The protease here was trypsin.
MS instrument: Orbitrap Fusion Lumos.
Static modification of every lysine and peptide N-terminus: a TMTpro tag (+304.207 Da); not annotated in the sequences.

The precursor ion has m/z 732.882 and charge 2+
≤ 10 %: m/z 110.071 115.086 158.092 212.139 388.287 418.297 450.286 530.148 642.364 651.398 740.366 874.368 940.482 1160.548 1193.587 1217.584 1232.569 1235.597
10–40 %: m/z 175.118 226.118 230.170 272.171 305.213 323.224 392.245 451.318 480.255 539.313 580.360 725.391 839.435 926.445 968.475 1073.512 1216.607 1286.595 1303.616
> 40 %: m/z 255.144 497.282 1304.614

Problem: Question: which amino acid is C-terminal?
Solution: R, arginine.

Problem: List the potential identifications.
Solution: {"SFWNEPQPR": 0.99}

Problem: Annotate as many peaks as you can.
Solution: 158.092 y1-17, 175.118 y1, 226.118 int PQ, 255.144 y2-17, 272.171 y2, 305.213 cleaved tag, 392.245 b1, 480.255 y4-17, 497.282 y4, 539.313 b2, 725.391 b3, 740.366 y6, 839.435 b4, 926.445 y7, 940.482 a5, 968.475 b5, 1073.512 y8, 1193.587 b7

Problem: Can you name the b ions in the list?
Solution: b1, b2, b3, b4, b5 and b7.